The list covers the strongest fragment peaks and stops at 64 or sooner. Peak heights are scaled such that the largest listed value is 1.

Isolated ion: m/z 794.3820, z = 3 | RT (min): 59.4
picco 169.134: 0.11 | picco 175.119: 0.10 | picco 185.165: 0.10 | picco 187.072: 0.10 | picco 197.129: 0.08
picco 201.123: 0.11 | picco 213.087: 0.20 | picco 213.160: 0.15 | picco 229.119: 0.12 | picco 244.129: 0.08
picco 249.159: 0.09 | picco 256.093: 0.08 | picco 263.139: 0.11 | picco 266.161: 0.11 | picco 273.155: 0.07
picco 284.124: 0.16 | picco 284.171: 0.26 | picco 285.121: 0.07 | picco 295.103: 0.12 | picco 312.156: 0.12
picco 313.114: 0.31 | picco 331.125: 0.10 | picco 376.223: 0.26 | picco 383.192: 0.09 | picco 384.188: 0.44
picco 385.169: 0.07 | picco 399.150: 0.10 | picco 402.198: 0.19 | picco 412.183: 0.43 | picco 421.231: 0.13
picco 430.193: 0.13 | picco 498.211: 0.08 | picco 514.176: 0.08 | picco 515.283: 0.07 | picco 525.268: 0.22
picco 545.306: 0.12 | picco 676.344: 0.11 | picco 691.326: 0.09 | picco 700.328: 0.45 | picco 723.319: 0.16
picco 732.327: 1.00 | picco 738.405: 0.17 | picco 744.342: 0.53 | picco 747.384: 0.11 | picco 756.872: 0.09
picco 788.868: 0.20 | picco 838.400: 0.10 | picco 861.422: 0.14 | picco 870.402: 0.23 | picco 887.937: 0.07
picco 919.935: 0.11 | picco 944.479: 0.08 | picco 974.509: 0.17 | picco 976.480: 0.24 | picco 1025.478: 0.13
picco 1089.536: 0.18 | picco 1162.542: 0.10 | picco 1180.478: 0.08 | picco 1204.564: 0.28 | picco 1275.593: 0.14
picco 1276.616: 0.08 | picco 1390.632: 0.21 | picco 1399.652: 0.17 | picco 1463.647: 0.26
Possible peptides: {"EGSGVLVYLPGM(+15.99)HGDDFGIHHK": 0.99}
Modified residues: oxidation on M12 | Calculated monoisotopic mass: 2380.1270 Da | Precursor mass error: -1.2 ppm | Share of listed intensity explained: 58% | Cleavages seen: 12 of 21 | Protein match: 3,4-dihydroxy-2-butanone 4-phosphate synthase (ribBA, Q1D6W6) | Protein positions: 289-310 | Measured neutral mass: 2380.124 Da | Order not shown by the fragments: E1-G2, S3-G4, P10-M12, G14-D16, F17-I19, H21-K22
Fragment assignments:
284.171  y2
421.231  y3
738.405  y6
1025.478  y9
1162.542  y10
1463.647  y13
732.327  y13^2
788.868  y14^2
870.402  y15^2
919.935  y16^2
976.480  y17^2
187.072  b2
331.125  b4
430.193  b5
266.161  y2-H2O
1399.652  y13-CH4SO
700.328  y13-CH4SO^2
723.319  y13-H2O^2
756.872  y14-CH4SO^2
838.400  y15-CH4SO^2
887.937  y16-CH4SO^2
944.479  y17-CH4SO^2
256.093  b3-H2O
313.114  b4-H2O
412.183  b5-H2O
525.268  b6-H2O
402.198  a5
185.165  internal-VL-CO
213.160  internal-VL
244.129  internal-SGV
263.139  internal-VY
376.223  internal-LVY

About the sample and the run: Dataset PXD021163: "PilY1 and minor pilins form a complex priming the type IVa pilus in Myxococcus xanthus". Source organism: Myxococcus xanthus DK 1622. Sample details: strain: DK1622 derivative. The sample was digested using trypsin. Run on Q Exactive.